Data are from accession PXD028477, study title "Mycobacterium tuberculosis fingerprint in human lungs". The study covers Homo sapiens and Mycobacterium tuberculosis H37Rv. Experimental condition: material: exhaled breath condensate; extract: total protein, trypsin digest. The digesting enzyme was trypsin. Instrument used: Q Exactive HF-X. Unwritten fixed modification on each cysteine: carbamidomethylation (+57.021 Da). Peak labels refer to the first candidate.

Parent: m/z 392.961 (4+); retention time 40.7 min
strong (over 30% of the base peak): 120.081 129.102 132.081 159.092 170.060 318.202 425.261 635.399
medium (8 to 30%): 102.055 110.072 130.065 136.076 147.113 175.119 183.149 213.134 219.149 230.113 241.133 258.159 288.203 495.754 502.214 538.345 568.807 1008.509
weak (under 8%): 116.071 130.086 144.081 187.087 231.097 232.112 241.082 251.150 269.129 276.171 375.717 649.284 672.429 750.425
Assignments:
  102.055 E immonium
  110.072 H immonium
  120.081 F immonium
  159.092 W immonium
  175.119 y1
  213.134 y3^2
  251.150 internal IH
  258.159 a2
  276.171 internal FK
  288.203 y2
  318.202 y5^2
  375.717 y6^2
  425.261 y3
  495.754 y8-H2O^2
  502.214 internal KEED
  538.345 y4
  568.807 y9^2
  635.399 y5
  750.425 y6
  1008.509 y8
Shortlist:
1) WVFKEEDPIHLR - near certain, 99%
PTMs: none | Elemental formula: C74H109N19O19 | Calculated monoisotopic mass: 1567.8147 Da | Share of listed intensity explained: 55% | Precursor neutral mass: 1567.815 Da | Order not fixed by the main ion series: W1-F3